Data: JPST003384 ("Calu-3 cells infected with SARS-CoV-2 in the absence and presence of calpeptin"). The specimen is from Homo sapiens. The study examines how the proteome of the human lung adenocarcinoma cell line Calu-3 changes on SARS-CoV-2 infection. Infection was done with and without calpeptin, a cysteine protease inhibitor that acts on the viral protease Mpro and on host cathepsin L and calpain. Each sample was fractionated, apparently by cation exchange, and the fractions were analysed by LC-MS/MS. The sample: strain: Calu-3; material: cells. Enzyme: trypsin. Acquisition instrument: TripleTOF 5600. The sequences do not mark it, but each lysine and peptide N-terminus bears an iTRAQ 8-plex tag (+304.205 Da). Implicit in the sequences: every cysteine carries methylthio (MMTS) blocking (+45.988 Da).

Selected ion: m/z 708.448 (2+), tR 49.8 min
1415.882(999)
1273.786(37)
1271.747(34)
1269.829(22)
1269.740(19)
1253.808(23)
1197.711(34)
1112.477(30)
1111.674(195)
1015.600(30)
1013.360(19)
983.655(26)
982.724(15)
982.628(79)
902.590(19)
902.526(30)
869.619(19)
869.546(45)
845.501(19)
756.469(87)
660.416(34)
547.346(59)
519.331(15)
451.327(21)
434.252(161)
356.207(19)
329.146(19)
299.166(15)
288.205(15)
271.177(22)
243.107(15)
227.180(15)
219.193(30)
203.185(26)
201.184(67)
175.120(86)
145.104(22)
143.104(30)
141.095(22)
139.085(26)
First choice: ELLGQGLLLR (prob. 99%)
Mods: only the fixed ones; Intensity explained: 75%; Bonds covered: 8 of 9; Measured neutral mass: 1414.881 Da; Residues the ladder does not order: G4-Q5
Labelled peaks: y1 175.120, y2 288.205, y7 756.469, y8 869.546, y9 982.628, b1 434.252, b2 547.346, b3 660.416, b5 845.501, b6 902.526, b7 1015.600, y2-NH3 271.177, b8-NH3 1111.674, precursor 1415.882, GQG internal 243.107